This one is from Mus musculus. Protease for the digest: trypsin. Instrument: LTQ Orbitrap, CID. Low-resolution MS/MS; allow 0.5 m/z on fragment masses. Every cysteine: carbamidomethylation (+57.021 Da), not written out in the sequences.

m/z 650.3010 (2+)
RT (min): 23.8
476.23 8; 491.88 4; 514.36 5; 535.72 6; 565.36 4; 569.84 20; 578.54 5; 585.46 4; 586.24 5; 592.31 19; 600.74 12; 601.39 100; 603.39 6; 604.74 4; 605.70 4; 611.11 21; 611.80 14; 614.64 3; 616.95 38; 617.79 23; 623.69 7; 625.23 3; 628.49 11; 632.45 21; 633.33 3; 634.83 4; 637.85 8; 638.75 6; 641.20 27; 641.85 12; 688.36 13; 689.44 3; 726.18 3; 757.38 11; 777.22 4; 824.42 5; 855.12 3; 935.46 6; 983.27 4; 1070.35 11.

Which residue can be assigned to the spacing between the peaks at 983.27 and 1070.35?
Gap 87.08: serine (S), residue mass 87.03.

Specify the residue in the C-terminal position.
That is arginine (R).

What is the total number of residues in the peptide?
11 amino acid residues.

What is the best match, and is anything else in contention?
#1 TQSKS[Phospho]PDSTLR (98%)

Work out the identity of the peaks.
601.39 [precursor-H3PO4++], 641.20 [precursor-H2O++], 611.11 [b6-H3PO4+], 688.36 [y6+], 757.38 [y7-H3PO4+], 1070.35 [y9+], 476.23 [y4+], 535.72 [y9++], 824.42 [b7+], 983.27 [y8+], 726.18 [b7-H3PO4+], 689.44 [y6+ isotope]

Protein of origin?
E3 ubiquitin-protein ligase MGRN1 (Mgrn1, Q9D074), residues 424 to 434.

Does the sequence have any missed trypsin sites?
n = 1; after K4.

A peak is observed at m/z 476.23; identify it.
The peak at m/z 476.23 belongs to y4+, i.e. the last 4 residues (STLR), charge 1+.

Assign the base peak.
At m/z 601.39: precursor-H3PO4++, corresponding to the whole peptide after loss of phosphoric acid.